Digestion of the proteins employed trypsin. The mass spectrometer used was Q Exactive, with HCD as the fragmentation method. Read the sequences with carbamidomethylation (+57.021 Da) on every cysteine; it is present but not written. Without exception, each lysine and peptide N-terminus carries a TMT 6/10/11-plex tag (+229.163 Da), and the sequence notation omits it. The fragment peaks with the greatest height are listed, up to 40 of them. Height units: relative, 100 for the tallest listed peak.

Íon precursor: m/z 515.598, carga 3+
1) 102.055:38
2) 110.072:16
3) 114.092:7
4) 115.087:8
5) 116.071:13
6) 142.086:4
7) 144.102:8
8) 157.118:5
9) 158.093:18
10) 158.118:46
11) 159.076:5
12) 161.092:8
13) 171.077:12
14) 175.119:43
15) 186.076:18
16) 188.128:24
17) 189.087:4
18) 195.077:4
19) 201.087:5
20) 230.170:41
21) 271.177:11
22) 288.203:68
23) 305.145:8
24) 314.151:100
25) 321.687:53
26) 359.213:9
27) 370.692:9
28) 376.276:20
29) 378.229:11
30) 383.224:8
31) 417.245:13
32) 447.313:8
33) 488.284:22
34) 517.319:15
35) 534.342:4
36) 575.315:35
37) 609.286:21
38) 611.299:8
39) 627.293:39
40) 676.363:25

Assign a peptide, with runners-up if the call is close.
H[Oxidation]EDLETSAELR [0.90]

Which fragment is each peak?
y1 +R	175.12
y2 +L	288.20
y3 +E	417.25
y4 +A	488.28
y5 +S	575.32
y6 +T	676.36
b1 +H[Oxidation]	383.22
b3 +ED	627.29
b3++	314.15
b4++ +L	370.69
y1-NH3	158.09
y2-NH3	271.18
b3-H2O	609.29
b3-H2O++	305.15
int(SA)	159.08
int(TS-CO)	161.09
int(TS-H2O)	171.08
int(TS)	189.09
int(AE)	201.09
Imm-E	102.06
Imm-H	110.07
whole tag	230.17

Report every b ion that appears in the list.
b1, b3 and b4.